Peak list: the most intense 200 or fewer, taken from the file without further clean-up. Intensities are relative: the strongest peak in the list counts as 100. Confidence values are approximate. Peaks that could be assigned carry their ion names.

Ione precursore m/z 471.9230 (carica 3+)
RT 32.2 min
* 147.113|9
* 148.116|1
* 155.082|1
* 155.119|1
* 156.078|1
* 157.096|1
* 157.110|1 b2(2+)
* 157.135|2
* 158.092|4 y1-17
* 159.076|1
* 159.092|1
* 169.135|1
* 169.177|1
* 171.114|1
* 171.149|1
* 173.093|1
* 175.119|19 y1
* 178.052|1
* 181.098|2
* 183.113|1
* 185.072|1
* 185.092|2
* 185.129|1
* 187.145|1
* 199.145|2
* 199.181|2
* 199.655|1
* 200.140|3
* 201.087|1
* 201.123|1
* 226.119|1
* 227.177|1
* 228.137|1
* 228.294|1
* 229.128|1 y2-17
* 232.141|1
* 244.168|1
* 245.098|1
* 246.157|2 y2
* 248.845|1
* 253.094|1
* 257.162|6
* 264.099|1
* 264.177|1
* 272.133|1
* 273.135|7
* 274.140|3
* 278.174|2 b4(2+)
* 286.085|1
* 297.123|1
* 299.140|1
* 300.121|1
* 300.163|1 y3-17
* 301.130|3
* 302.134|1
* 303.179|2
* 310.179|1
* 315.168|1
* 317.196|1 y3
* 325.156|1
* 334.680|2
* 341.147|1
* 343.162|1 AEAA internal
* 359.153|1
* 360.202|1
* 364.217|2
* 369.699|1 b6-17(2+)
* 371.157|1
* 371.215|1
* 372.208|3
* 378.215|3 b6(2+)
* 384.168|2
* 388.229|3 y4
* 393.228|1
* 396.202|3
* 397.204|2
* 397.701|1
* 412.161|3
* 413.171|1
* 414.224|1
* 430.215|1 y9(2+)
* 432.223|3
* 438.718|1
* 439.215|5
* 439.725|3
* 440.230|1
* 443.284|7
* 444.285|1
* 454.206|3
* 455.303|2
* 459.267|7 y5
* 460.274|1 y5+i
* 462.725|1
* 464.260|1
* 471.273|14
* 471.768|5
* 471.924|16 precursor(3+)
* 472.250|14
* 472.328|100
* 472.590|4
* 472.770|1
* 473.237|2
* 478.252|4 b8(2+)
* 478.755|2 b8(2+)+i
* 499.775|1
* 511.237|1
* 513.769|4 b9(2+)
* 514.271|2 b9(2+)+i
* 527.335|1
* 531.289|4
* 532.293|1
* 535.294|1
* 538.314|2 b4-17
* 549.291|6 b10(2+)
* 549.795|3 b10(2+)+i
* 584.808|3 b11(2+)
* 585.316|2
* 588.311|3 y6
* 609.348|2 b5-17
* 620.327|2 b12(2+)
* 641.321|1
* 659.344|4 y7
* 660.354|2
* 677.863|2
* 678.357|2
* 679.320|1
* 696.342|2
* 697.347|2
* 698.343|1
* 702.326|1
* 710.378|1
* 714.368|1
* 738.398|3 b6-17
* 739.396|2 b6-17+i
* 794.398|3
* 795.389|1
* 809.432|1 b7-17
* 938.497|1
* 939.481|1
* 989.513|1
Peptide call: RRLEAEAEAAAAR
How sure: 99%
PTMs: none | Chemical formula: C57H100N22O20 | Calculated mass: 1412.7484 Da | Precursor error: -0.9 ppm | Explained intensity: 26% | Bonds covered: 9 of 12 | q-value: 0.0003 | Precursor neutral mass: 1412.747 Da

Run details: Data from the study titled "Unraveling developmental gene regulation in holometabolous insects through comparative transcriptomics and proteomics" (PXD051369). Biological source: Bombyx mori. Recorded for this sample: material: whole animal; time: egg, freshly laid (white); stage: egg. The protease used was trypsin. MS2 spectra: HCD, acquired on Orbitrap Exploris 480.